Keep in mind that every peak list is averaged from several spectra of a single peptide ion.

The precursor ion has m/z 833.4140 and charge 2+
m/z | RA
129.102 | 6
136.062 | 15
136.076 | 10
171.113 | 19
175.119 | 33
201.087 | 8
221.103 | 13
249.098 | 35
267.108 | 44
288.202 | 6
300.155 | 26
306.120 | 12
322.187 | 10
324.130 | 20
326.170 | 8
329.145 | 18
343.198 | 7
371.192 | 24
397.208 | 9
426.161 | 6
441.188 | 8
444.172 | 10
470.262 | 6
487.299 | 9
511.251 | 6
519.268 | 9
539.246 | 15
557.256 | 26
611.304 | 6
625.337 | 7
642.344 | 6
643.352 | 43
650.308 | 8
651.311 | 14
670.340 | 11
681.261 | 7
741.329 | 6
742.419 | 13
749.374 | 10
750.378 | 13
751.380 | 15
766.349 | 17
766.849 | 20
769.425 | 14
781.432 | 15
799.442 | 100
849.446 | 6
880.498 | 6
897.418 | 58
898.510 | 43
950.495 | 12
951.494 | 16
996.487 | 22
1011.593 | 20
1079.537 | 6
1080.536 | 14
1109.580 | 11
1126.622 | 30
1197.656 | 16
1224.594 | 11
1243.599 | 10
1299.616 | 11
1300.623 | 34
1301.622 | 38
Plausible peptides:
  IGEAADLVGVSS(ph)QAIR, probability 0.75
  IGEAADLVGVS(ph)SQAIR, probability 0.25
Localization is not certain.
Protein match: Protein SopA (sopA, P62556)
What each peak is (first sequence): 171.11: b2; 175.12: y1; 201.09: internal-EA; 288.20: y2; 300.16: b3; 329.15: internal-GEAA; 343.20: a4; 371.19: b4; 487.30: y4; 539.25: b6-18; 557.26: b6; 642.34: a7; 643.35: y6-98; 670.34: b7; 741.33: y6; 742.42: y7-98; 799.44: y8-98; 897.42: y8; 898.51: y9-98; 996.49: y9; 1011.59: y10-98; 1109.58: y10; 1126.62: y11-98; 1197.66: y12-98; 1224.59: y11

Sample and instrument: In terms of species, the sample is from Escherichia coli. Precursors were fragmented using HCD.